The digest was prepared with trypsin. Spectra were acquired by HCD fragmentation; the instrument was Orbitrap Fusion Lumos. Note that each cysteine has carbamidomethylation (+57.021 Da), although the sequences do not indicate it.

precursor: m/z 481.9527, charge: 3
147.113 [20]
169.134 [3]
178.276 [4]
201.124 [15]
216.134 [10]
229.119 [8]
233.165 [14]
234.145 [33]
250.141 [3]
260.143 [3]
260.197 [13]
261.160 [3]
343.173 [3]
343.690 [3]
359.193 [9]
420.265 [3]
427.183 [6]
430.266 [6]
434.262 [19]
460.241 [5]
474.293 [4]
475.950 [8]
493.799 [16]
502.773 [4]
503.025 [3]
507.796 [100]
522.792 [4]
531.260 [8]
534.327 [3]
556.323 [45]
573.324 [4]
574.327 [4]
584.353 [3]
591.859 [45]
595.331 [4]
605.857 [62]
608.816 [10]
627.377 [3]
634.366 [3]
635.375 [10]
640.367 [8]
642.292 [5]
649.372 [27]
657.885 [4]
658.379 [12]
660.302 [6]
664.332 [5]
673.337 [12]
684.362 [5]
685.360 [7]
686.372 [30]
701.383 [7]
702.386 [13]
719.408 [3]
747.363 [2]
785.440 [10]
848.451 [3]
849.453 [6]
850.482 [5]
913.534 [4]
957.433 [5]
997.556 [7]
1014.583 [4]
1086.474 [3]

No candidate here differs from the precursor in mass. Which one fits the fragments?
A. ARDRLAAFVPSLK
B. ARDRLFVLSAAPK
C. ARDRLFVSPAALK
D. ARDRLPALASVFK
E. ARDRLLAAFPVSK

(E)
Matched b and y ions by option: 5 for A, 4 for B, 5 for C, 4 for D and 12 for E.

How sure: 0.99
Matched peaks: 147.113 y1, 234.145 y2, 430.266 y4, 719.408 y7, 343.173 b3, 250.141 b4++, 434.262 b8++, 1014.583 b9, 507.796 b9++, 556.323 b10++, 605.857 b11++, 649.372 b12++, 216.134 y2-H2O, 702.386 y7-NH3, 595.331 b5-NH3, 850.482 b8-NH3, 997.556 b9-NH3, 640.367 b12-H2O++, 475.950 parent-H2O+++
Another precursor seems to contribute: VEGDMKVPDVDIK [z=3] - 229.119 b2, 260.197 y2, 474.293 y4, 660.302 b6, 686.372 y6, 785.440 y7, 913.534 y8